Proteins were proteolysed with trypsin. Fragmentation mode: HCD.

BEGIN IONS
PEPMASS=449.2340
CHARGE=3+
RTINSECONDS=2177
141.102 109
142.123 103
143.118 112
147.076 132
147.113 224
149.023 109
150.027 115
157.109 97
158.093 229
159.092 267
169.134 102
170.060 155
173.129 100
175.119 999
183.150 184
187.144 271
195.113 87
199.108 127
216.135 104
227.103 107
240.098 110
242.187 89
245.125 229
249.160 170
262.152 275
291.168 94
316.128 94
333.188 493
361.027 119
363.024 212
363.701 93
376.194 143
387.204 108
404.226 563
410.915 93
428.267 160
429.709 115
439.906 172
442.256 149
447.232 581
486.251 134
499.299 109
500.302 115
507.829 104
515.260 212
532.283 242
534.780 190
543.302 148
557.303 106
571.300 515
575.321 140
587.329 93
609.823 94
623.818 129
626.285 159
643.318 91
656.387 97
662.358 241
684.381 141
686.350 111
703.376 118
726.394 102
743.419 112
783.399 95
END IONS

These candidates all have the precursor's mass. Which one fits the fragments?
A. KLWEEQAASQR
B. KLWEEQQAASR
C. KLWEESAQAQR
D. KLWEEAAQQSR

Candidate B. b and y ions matched to peaks: 6 for A, 9 for B, 5 for C and 6 for D.

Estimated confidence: 0.99
Peak annotations: 157.109 = y1-H2O; 158.093 = y1-NH3; 159.092 = immonium W; 175.119 = y1; 242.187 = b2; 245.125 = y2-NH3; 262.152 = y2; 333.188 = y3; 387.204 = y4-NH3; 404.226 = y4; 428.267 = b3; 515.260 = y5-NH3; 532.283 = y5; 557.303 = b4; 643.318 = y6-NH3; 686.350 = b5
Probably co-isolated: RVWELSKANSR (3+, m/z 449.25): 376.194 = y3; 442.256 = b3; 447.232 = y4; 571.300 = b4; 662.358 = y6; 684.381 = b5